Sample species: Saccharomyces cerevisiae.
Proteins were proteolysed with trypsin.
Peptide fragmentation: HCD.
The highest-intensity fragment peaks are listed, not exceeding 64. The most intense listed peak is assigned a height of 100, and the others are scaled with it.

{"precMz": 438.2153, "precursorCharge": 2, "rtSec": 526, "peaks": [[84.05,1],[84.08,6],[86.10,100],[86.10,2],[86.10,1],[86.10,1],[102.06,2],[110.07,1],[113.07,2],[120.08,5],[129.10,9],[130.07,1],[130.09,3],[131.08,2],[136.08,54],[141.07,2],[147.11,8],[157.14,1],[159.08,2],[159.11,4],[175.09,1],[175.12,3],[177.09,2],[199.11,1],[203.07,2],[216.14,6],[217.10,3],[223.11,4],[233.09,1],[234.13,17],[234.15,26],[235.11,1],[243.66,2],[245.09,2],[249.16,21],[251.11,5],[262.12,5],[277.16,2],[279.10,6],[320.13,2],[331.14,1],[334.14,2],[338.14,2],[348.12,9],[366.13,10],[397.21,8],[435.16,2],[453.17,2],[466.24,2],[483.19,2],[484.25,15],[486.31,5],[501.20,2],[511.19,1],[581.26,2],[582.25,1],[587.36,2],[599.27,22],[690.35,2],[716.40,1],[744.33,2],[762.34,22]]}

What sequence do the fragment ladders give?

The neutral mass calculated from the precursor m/z 438.2153 and charge 2+ is 874.416 Da.

y series, C-terminal end first, starting from the mass of water plus a proton (19.018):
y1 147.11: +128.09 = K
y2 234.15: +87.04 = S
y3 397.21: +163.06 = Y
y4 484.25: +87.04 = S
y5 599.27: +115.02 = D
y6 762.34: +163.07 = Y
Interval from the last y ion to the full peptide (MH+): 113.08 = L/I

The peptide matched here is IYDSYSK; its mass is calculated as 874.407 Da. The ladders do not distinguish L from I.

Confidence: 99%
Peak identities:
86.10	immonium L/I
136.08	immonium Y
234.15	y2
599.27	y5
762.34	y6
249.16	a2
484.25	y4
366.13	int YDS
348.12	int YDS-H2O
129.10	y1-H2O
397.21	y3
147.11	y1
279.10	int YD
216.14	y2-H2O
84.08	immonium K-NH3
251.11	int SY
223.11	int SY-CO
130.09	y1-NH3
338.14	int SYS
581.26	y5-H2O
744.33	y6-H2O
203.07	int DS
453.17	int DSYS
277.16	b2
320.13	int SYS-H2O
466.24	y4-H2O
582.25	y5-NH3
233.09	int SY-H2O